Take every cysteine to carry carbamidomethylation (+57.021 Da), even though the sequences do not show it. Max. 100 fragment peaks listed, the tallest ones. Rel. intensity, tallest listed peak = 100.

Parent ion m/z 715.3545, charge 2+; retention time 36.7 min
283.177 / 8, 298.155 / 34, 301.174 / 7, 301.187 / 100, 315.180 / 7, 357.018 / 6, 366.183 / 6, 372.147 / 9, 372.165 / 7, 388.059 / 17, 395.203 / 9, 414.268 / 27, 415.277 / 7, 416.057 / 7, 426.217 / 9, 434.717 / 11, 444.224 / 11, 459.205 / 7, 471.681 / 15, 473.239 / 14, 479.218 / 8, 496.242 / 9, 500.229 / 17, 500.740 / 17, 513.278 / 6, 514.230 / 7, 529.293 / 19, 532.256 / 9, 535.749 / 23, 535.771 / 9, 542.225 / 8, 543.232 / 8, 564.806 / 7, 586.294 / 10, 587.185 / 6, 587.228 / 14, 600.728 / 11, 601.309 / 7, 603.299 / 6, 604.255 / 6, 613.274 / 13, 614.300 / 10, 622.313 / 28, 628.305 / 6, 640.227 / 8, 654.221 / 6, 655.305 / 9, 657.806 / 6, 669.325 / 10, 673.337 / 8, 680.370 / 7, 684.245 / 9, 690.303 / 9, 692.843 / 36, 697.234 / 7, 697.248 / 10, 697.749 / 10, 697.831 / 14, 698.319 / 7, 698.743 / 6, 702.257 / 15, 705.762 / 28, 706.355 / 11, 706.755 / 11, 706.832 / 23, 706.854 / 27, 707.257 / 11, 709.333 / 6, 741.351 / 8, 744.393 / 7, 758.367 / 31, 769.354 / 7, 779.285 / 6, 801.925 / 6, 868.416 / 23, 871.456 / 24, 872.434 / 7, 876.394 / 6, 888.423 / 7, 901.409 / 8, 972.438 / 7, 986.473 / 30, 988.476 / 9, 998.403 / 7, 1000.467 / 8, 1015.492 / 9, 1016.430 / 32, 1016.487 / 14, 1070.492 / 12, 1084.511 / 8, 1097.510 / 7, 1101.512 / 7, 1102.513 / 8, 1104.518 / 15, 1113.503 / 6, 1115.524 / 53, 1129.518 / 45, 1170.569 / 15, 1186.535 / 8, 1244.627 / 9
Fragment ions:
301.187 → y(3) +PGK
414.268 → y(4) +I
529.293 → y(5) +D
758.367 → y(7) +ND
871.456 → y(8) +L
986.473 → y(9) +D
1115.524 → y(10) +E
622.313 → y(11)^2+ +K
315.180 → b(2) +WK
444.224 → b(3) +E
901.409 → b(7)
1016.430 → b(8) +D
1129.518 → b(9) +I
283.177 → y(3)-H2O
741.351 → y(7)-NH3
1097.510 → y(10)-H2O
298.155 → b(2)-NH3
426.217 → b(3)-H2O
542.225 → b(4)-NH3
655.305 → b(5)-NH3
769.354 → b(6)-NH3
998.403 → b(8)-H2O
706.355 → precursor-H2O^2+
706.832 → precursor-NH3^2+
Top hit: WKEDLNDDIPGK [toss-up, 50%]; alternatively WKEDINDDIPGK [toss-up, 50%]

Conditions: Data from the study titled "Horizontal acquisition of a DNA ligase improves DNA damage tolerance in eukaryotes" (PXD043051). The biological source of the sample is Adineta vaga. The sample: material: whole animal soluble protein extract. Protein digestion was performed with trypsin. Mass spectrometer used: timsTOF Pro.